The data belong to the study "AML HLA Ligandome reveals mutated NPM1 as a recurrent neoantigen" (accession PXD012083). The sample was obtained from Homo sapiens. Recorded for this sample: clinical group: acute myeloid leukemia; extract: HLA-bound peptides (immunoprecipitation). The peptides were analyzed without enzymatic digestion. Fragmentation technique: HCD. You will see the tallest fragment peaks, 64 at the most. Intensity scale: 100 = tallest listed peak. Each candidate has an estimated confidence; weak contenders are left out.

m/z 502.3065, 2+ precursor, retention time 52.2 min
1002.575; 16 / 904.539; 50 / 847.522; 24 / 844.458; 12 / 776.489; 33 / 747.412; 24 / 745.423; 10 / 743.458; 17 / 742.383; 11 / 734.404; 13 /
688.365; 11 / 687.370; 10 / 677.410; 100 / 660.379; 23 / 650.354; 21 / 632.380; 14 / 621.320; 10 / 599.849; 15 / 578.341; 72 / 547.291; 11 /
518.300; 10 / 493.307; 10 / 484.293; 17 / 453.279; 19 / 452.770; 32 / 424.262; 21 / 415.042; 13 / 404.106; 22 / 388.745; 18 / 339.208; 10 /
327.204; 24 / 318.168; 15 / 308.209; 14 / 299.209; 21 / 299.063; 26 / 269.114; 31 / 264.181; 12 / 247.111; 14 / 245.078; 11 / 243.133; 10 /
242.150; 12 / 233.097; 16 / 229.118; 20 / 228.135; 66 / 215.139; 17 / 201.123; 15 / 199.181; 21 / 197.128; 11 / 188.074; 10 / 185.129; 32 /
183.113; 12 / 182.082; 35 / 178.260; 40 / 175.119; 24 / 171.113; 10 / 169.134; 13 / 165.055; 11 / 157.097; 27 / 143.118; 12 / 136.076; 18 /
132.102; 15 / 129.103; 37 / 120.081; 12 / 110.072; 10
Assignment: VGAVVFQKR
Confidence in the match: 99%
Mods: none; Theoretical neutral mass: 1002.5974 Da; Explained intensity: 44%; Bond coverage: 6 of 8; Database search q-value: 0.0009; From protein: Vesicular integral-membrane protein VIP36 (LMAN2, Q12907); Protein positions: 340-348; Measured neutral mass: 1002.598 Da
Fragment annotation:
1002.575; 16 <none> / 904.539; 50 <y8> / 847.522; 24 <y7> / 844.458; 12 <none> / 776.489; 33 <none> / 747.412; 24 <none> / 745.423; 10 <none> / 743.458; 17 <none> / 742.383; 11 <none> / 734.404; 13 <none> /
688.365; 11 <none> / 687.370; 10 <none> / 677.410; 100 <y5> / 660.379; 23 <y5-NH3> / 650.354; 21 <none> / 632.380; 14 <none> / 621.320; 10 <none> / 599.849; 15 <none> / 578.341; 72 <y4> / 547.291; 11 <none> /
518.300; 10 <none> / 493.307; 10 <precursor-H2O++> / 484.293; 17 <none> / 453.279; 19 <none> / 452.770; 32 <y8++> / 424.262; 21 <y7++> / 415.042; 13 <none> / 404.106; 22 <none> / 388.745; 18 <y6++> / 339.208; 10 <y5++> /
327.204; 24 <b4> / 318.168; 15 <none> / 308.209; 14 <none> / 299.209; 21 <a4> / 299.063; 26 <none> / 269.114; 31 <none> / 264.181; 12 <none> / 247.111; 14 <none> / 245.078; 11 <none> / 243.133; 10 <none> /
242.150; 12 <none> / 233.097; 16 <none> / 229.118; 20 <none> / 228.135; 66 <b3> / 215.139; 17 <none> / 201.123; 15 <none> / 199.181; 21 <none> / 197.128; 11 <none> / 188.074; 10 <none> / 185.129; 32 <none> /
183.113; 12 <none> / 182.082; 35 <none> / 178.260; 40 <none> / 175.119; 24 <y1> / 171.113; 10 <int AV> / 169.134; 13 <none> / 165.055; 11 <none> / 157.097; 27 <b2> / 143.118; 12 <int AV-CO> / 136.076; 18 <none> /
132.102; 15 <none> / 129.103; 37 <a2> / 120.081; 12 <Imm-F> / 110.072; 10 <none>